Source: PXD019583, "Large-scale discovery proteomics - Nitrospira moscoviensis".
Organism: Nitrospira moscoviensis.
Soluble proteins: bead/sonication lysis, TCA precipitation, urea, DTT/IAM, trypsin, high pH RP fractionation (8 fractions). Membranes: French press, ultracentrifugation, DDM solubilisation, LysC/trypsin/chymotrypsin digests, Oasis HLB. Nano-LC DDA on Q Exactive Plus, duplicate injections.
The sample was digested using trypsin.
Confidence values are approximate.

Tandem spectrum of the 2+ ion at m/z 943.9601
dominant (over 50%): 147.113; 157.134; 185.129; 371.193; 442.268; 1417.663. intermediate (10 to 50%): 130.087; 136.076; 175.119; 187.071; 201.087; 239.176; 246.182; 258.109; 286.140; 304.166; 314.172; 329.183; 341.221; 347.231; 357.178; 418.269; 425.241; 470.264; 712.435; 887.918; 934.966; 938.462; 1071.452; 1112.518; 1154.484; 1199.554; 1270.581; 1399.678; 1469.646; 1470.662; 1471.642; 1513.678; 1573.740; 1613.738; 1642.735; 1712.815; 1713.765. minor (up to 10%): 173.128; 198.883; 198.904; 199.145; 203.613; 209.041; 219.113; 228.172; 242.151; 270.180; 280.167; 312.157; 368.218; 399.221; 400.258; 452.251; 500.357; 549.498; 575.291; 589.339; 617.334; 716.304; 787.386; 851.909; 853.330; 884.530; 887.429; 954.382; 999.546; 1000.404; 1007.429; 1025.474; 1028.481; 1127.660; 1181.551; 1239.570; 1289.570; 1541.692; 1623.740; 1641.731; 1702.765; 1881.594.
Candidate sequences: no reliable match
Precursor neutral mass: 1885.906 Da